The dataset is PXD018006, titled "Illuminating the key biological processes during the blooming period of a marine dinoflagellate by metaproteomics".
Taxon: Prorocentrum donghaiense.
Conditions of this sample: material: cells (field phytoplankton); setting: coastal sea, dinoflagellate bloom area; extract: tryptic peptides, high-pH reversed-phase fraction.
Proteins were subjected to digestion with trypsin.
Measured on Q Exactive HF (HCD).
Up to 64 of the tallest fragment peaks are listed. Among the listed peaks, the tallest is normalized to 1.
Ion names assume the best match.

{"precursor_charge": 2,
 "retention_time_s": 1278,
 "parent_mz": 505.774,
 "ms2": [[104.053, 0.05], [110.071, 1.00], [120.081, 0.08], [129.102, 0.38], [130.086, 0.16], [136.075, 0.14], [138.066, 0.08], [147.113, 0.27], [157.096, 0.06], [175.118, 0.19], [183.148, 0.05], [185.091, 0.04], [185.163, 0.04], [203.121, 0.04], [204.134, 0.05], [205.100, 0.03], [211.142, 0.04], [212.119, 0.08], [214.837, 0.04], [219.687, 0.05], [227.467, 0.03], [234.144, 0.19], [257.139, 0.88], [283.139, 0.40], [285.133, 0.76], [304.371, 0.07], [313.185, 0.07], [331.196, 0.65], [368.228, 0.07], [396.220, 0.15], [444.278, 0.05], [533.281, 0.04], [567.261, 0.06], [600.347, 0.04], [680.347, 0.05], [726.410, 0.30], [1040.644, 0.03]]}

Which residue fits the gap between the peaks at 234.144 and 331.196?
The separation is 97.052, consistent with proline (P) at residue mass 97.053.

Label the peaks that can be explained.
110.071 imm H | 120.081 imm F | 129.102 y1-H2O+ | 130.086 y1-NH3+ | 147.113 y1+ | 157.096 int. PS-CO | 183.148 int. LP-CO | 185.091 int. PS | 211.142 int. LP | 234.144 y2+ | 257.139 a2+ | 283.139 int. PNA | 285.133 b2+ | 313.185 y3-H2O+ | 331.196 y3+ | 396.220 int. PNAL | 444.278 y4+ | 567.261 b5+ | 680.347 b6+ | 726.410 y7+

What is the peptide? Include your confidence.
HFPNALPSK
Conf.: 99%
Runners-up: none found

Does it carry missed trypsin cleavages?
Zero missed sites.